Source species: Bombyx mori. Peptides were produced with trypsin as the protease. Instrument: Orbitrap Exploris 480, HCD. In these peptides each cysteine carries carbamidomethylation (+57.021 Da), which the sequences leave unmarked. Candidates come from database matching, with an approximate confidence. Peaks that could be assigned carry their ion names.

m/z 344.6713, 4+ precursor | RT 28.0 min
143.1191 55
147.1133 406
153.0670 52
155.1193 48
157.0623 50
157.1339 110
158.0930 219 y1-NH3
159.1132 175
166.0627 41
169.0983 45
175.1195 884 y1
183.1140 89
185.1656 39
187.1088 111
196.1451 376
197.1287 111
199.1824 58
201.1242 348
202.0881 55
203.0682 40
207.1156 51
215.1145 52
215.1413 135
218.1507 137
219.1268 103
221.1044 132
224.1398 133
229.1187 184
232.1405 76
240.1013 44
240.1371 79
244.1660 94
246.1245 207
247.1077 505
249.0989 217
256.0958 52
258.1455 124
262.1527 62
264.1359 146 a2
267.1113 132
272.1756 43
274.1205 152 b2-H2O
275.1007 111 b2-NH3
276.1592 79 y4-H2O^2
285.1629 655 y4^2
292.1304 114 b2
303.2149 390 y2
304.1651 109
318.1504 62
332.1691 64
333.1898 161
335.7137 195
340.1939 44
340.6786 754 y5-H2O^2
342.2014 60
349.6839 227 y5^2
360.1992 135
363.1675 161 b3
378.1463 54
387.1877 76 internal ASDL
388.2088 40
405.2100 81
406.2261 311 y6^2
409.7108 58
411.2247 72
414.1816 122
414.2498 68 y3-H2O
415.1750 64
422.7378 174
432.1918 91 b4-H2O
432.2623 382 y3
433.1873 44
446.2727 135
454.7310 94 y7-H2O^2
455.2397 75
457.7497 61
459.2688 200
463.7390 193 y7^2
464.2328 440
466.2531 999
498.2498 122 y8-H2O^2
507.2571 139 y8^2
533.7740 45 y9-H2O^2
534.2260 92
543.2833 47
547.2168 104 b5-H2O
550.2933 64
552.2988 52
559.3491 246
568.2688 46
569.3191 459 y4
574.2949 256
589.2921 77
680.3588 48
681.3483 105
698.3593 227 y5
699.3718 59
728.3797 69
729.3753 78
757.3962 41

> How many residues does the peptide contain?
11 residues in total.

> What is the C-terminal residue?
That is arginine (R).

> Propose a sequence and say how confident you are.
QYASDLEHEKR
Confidence: 0.99

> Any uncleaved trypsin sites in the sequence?
1, located after K10.

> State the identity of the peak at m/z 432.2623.
mz=432.2623; ion=y3; description=the last 3 residues (EKR), charge 1+

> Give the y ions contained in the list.
y1, y2, y3, y4, y5, y6, y7 and y8.

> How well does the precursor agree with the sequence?
Calc. m/z 344.6705, error +2.4 ppm.